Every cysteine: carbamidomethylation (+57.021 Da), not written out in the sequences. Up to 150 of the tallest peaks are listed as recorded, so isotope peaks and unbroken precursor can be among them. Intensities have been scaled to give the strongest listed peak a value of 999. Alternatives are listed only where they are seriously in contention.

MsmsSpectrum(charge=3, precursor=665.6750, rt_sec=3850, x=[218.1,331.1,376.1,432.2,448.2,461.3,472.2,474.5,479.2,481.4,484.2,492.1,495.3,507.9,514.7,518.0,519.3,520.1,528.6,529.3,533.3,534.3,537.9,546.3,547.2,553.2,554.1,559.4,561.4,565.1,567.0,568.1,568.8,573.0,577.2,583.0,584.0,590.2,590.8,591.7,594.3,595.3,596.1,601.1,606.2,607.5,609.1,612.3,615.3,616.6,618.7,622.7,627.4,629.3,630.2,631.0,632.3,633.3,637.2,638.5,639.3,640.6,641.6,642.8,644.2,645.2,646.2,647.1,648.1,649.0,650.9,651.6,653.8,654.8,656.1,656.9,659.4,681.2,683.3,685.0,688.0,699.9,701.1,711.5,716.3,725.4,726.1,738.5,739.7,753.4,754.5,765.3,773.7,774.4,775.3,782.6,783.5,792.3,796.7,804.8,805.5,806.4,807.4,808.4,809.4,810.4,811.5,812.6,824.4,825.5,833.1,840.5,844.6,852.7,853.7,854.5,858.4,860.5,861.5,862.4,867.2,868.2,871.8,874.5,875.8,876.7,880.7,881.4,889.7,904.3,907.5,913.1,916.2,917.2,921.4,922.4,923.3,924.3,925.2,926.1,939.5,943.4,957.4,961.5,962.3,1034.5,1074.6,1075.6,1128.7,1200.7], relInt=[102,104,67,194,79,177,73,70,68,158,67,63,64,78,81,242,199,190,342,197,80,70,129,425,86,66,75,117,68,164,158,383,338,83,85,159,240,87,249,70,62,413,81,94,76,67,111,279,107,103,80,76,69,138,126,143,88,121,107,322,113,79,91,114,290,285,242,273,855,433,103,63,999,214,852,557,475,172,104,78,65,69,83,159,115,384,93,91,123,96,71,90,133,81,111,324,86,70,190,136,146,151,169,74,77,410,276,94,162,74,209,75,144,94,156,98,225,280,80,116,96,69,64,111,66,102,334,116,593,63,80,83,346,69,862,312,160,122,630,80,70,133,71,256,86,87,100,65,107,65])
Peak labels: y2 +AK (218.1) | y3 +I (331.1) | y4 +T (432.2) | y5 +N (546.3) | y6 +L (659.4) | y7 +M(ox) (806.4) | y8 +D (921.4) | y9 +L (1034.5) | y9^2 (518.0) | y10^2 +T (568.1) | y14^2 (774.4) | b4 (448.2) | b8 (860.5) | b9 +T (961.5) | b9^2 (481.4) | b10 +L (1074.6) | b10^2 (537.9) | b11^2 +D (595.3) | b13^2 +M(ox)L (725.4) | b14^2 +N (782.6) | b15^2 +T (833.1) | b16^2 +I (889.7) | b17^2 +A (925.2) | b17-H2O^2 or y17^2 (916.2) | y5 iso1 (547.2) | b8 iso1 (861.5) | y8 iso1 (922.4) | b9 iso1 (962.3) | b10 iso1 (1075.6)
Sequences that fit:
1. YGVKPDAETLDM(ox)LNTIAK (prob. 99%)
Theoretical neutral mass: 1994.0030 Da; Intensity explained: 30%; Backbone bonds with an ion: 11 of 17; Order not fixed by the main ion series: Y1-K4, P5-E8

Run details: Proteins were proteolysed with trypsin. Peptides were fragmented with CID. MS2 resolution: low (0.5 m/z tolerance).